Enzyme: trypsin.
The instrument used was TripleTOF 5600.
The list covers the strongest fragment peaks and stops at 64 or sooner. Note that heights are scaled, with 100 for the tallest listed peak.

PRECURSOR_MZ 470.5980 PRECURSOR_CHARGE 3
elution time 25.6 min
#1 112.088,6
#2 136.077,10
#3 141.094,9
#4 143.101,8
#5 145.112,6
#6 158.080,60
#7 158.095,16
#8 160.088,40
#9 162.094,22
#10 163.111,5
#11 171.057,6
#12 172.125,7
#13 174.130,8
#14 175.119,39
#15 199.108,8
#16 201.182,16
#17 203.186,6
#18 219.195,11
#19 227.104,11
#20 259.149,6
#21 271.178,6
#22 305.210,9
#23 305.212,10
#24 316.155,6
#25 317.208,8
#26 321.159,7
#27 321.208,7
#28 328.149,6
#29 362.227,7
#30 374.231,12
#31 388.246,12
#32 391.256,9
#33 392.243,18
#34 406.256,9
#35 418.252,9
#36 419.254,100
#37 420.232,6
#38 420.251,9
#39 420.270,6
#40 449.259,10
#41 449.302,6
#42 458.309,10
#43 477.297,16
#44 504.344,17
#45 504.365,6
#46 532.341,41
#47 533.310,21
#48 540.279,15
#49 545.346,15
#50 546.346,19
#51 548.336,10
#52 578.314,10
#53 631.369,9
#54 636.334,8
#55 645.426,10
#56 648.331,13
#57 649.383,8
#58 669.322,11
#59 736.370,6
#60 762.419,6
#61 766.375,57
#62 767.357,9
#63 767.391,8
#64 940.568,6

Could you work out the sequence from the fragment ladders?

In neutral form, the 3+ precursor at m/z 470.5980 has a mass of 1408.772 Da.

y series read C-terminus first; origin at water plus a proton (19.018):
y1 175.119: +156.101 = R
y? 533.310: +358.191 = a gap, left open
y? 648.331: +115.021 = D
From the final y ion to the full peptide (MH+): 761.45 = a gap, left open

Reading from the N-terminal end, the b series starts at a proton (1.007):
b1 406.256: +405.249 = T with the terminal +304.21
b2 477.297: +71.041 = A
b3 548.336: +71.039 = A
b4 649.383: +101.047 = T

Joining the ladders at b 649.383 and y 648.331: 113.07 = L/I

Combined: (+304.21)-TAATLD[gap 358.191]R. These steps give only the mass of each gap. Any L could be I.

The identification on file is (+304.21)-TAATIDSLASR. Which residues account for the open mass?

The gap of 358.191 is SLAS, calculated 358.185.
Whole peptide: calculated 1408.783 Da, measured 1408.772.

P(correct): 0.99
Labelled peaks: {"Imm-R-NH3": 112.09, "y1-NH3": 158.10, "y1": 175.12, "cleaved tag": 305.21, "y6-NH3^2": 316.16, "b1": 406.26, "a2": 449.30, "b2": 477.30, "y5": 533.31, "b3": 548.34, "b4-H2O": 631.37, "y6": 648.33, "b4": 649.38}